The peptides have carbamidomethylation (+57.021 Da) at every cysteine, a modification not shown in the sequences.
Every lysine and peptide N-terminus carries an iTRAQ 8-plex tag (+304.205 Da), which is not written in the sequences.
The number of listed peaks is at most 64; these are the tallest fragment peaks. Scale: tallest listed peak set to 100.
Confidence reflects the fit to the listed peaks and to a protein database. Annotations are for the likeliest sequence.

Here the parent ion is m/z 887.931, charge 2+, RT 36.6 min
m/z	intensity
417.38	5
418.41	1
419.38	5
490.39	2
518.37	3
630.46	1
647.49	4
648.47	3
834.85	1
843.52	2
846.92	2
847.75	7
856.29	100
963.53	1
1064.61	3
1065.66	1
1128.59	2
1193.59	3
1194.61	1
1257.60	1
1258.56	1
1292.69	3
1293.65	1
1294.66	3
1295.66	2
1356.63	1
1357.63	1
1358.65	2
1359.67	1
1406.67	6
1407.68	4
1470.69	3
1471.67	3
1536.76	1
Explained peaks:
y3 +IER 417.38
y9 1128.59
b1 +N 419.38
b2 +V 518.37
b3 +E 647.49
b9 1358.65
a2 490.39
y3 13C 418.41
b9 13C 1359.67
Matches: {"NVETM[Oxidation]NYADIER": "very likely, 90%"}
Modified residues: oxidation on M5; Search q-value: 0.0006; Protein: Dihydrolipoyllysine-residue succinyltransferase component of 2-oxoglutarate dehydrogenase complex, mitochondrial (Dlst, Q01205); Location: 335-346; Measured neutral mass: 1773.847 Da; Residues whose order the peaks leave open: T4-D9, I10-R12

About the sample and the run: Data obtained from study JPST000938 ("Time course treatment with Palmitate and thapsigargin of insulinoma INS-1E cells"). The sample was obtained from Rattus rattus. Protein cleavage by trypsin. Instrument: LTQ Orbitrap Velos, CID. Fragment m/z values are accurate only to about 0.5.